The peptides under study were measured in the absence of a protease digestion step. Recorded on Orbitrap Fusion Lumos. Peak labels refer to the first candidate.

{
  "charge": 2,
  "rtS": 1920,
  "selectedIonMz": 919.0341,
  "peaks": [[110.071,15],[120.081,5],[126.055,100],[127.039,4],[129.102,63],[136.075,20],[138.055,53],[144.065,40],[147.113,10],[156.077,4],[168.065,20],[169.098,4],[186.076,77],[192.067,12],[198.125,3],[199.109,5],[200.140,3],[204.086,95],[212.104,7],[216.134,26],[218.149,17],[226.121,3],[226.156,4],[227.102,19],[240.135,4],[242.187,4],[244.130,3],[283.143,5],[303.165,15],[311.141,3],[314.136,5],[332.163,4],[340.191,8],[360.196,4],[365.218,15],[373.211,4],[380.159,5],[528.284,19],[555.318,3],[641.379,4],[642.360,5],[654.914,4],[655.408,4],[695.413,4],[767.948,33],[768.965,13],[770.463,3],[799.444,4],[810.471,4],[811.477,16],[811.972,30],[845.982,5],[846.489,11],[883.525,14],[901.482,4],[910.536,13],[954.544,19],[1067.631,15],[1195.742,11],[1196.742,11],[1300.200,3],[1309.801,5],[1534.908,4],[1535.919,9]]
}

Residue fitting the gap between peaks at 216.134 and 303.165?
It works out to 87.031, which fits serine (S) (residue mass 87.032).

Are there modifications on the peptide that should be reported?
None to report.

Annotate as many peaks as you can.
y1 (147.113), y2 (218.149), y3 (365.218), y4 (528.284), y9 (1067.631), y10 (1195.742), y11^2 (654.914), y13 (1534.908), y13^2 (767.948), y14^2 (811.477), b2 (216.134), b3 (303.165), b8 (883.525), b9 (954.544), b12 (1309.801), b12^2 (655.408), b14^2 (810.471), b15^2 (845.982), y1-H2O (129.102), y2-H2O (200.140), b2-H2O (198.125), b2-NH3 (199.109), precursor-NH3^2 (910.536), int SPE (314.136), int PEL (340.191), immonium F (120.081), immonium Y (136.075), y10+i (1196.742)

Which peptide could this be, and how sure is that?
{"SKSPELKIANKIYFAK": "99%"}

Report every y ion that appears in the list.
y1, y2, y3, y4, y9, y10, y11, y13 and y14.

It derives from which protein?
Serine protease inhibitor 3/4 isoform X1 (LOC103518206, A0A3Q0JCE8), residues 63 to 78.